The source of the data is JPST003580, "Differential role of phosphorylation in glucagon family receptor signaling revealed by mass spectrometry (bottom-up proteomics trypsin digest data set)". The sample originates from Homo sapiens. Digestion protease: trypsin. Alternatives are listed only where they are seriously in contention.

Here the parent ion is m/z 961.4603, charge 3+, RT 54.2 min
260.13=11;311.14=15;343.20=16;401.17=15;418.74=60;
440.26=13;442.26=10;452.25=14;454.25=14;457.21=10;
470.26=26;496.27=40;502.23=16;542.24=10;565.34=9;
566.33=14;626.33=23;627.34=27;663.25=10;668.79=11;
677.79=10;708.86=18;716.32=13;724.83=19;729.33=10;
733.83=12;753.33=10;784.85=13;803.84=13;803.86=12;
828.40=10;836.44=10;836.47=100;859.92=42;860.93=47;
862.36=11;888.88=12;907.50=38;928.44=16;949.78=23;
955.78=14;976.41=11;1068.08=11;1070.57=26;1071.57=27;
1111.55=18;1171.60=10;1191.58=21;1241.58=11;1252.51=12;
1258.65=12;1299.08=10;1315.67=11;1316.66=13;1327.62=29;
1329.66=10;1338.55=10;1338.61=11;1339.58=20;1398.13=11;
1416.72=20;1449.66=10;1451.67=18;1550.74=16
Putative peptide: VEGDTC(cam)SLNEFTITGSTYAPIGEVH(cam)K, 70%; or none of these, 30%
Neutral mass: 2881.359 Da
Assignments:
b4 401.17
y7 2+ 418.74
y3 440.26
y8 2+ 454.25
internal PIGEV 496.27
y5 626.33
y13 2+ 708.86
y7 836.47
b8 862.36
y8 907.50
y25 3+ 928.44
p-NH3 3+ 955.78
b9 976.41
y9 1070.57
y9 13C 1071.57
y10 1171.60
b11 1252.51
y11 1258.65
y12 1315.67
y12 13C 1316.66
y24 2+ 1327.62
y13 1416.72